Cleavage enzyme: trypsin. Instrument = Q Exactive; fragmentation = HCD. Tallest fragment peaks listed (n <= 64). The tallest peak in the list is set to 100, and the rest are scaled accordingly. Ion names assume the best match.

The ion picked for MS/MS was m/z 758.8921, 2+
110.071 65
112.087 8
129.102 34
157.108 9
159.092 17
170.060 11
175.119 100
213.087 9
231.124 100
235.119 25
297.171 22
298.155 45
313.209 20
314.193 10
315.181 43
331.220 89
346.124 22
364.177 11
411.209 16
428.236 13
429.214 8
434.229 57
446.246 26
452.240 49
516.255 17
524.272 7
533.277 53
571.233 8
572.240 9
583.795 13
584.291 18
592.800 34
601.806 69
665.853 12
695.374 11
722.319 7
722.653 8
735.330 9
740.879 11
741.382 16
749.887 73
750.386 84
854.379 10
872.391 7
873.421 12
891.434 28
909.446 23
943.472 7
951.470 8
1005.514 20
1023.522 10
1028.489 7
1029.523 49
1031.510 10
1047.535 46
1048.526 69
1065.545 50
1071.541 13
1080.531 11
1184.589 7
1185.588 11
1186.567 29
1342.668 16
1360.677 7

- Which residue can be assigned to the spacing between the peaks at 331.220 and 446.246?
  Gap 115.026: aspartate (D), residue mass 115.027.

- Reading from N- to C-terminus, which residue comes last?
  Arginine, R.

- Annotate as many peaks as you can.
  Imm-H 110.071, Imm-R-NH3 112.087, y_1-H2O 157.108, Imm-W 159.092, y_1 175.119, int HP 235.119, b_2-H2O 297.171, b_2-NH3 298.155, y_2-H2O 313.209, y_2-NH3 314.193, b_2 315.181, y_2 331.220, y_3-H2O 428.236, b_3-H2O 434.229, y_3 446.246, b_3 452.240, y_8-H2O^2+ 524.272, y_8^2+ 533.277, y_9-H2O^2+ 592.800, y_9^2+ 601.806, y_10^2+ 665.853, int PFFLDD 735.330, prec-H2O^2+ 749.887, prec-NH3^2+ 750.386, y_7-NH3 951.470, y_8-H2O 1047.535, y_8-NH3 1048.526, y_8 1065.545, b_8 1071.541, y_9-H2O 1184.589, y_9-NH3 1185.588, b_9 1186.567, b_10 1342.668

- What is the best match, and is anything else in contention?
  WKHPFFLDDRR
P(correct): 0.99